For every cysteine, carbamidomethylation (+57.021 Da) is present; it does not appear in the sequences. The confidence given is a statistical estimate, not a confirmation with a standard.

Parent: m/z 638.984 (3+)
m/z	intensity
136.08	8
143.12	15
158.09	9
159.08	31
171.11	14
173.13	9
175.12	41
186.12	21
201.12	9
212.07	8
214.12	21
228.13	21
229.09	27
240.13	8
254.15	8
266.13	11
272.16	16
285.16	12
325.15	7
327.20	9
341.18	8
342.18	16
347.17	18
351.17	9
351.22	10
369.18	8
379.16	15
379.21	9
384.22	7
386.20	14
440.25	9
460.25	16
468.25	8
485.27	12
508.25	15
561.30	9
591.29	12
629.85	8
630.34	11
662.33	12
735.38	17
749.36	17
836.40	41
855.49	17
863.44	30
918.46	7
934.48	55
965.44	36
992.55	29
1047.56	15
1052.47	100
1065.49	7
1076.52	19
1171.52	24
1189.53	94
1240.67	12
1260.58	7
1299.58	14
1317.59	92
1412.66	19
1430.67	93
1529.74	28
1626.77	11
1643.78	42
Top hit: TGLNVIGAHSESSAMIGDR
Match confidence: secure
Modifications: none; Chemical formula: C78H131N25O29S; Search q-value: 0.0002; From protein: Ribonucleotide monophosphatase NagD (nagD, A0ABY3ZAY2); Location: 192-210; Species: Streptomyces rimosus; Precursor neutral mass: 1913.930 Da
Interpreted peaks:
1052.47 y10
1189.53 y11
1430.67 y14
1317.59 y13
1643.78 y16
836.40 y8
175.12 y1
965.44 y9
159.08 b2
1529.74 y15
1171.52 y11-H2O
228.13 LN internal
186.12 NV-CO internal
214.12 NV internal
1412.66 y14-H2O
347.17 y3
749.36 y7
460.25 y4
272.16 b3
143.12 GL-CO internal
171.11 GL internal
386.20 b4
1299.58 y13-H2O
591.29 y5
662.33 y6
285.16 GLN internal
485.27 b5
1626.77 y16-NH3
266.13 GAH internal
327.20 LNV internal
379.21 IGAH internal
158.09 y1-NH3
468.25 b5-NH3
369.18 b4-NH3
254.15 b3-H2O
1260.58 y12
384.22 GLNV internal

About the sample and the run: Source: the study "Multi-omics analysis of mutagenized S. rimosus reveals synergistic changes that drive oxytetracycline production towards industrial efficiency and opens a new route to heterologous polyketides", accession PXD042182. Origin (species): Streptomyces rimosus subsp. rimosus. Recorded for this sample: material: cells. Enzymatic digestion was performed using trypsin. The experiment used Q Exactive HF as its mass spectrometer. The software merged each recognised isotope cluster into one peak at charge 1.